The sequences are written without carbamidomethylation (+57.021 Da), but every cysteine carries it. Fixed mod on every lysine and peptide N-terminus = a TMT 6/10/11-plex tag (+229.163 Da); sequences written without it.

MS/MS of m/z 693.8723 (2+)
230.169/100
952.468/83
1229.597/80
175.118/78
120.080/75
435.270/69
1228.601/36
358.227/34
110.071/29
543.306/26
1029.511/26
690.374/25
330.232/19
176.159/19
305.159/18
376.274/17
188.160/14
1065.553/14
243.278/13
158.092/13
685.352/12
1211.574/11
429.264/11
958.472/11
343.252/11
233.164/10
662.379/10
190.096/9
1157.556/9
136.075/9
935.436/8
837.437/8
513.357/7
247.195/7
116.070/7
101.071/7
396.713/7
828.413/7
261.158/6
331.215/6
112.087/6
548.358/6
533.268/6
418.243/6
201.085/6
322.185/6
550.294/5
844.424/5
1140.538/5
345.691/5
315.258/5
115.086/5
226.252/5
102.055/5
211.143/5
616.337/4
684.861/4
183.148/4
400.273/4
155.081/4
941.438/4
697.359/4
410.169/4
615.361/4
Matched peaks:
- cleaved tag, 230.17
- b6, 952.47
- y1, 175.12
- immonium F, 120.08
- y3, 435.27
- b1, 358.23
- b3, 543.31
- y8, 1029.51
- b4, 690.37
- a1, 330.23
- y2-NH3, 305.16
- b7, 1065.55
- y1-NH3, 158.09
- prec-NH3^2+, 685.35
- b2, 429.26
- y7, 958.47
- int. LF-CO, 233.16
- a4, 662.38
- b6-NH3, 935.44
- b5, 837.44
- immonium Q, 101.07
- int. LF, 261.16
- immonium R-NH3, 112.09
- y4-NH3, 533.27
- y3-NH3, 418.24
- y2, 322.19
- y4, 550.29
- y6, 844.42
- prec-H2O^2+, 684.86
- y5, 697.36
- int. FFD, 410.17
Rank 1: QANFFDLFR (secure)
Theoretical neutral mass: 1385.7295 Da
Precursor error: +0.4 ppm
Share of listed intensity explained: 66%
Bonds covered: 8 of 8
Protein's organism: Nematostella vectensis
Precursor neutral mass: 1385.730 Da
Order not shown by the fragments: none

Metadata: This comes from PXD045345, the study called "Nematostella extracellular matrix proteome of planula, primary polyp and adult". The sample was obtained from Nematostella vectensis. Recorded for this sample: material: decellularized mesoglea (extracellular matrix). The proteins were cleaved with trypsin. Acquisition was done on Q Exactive.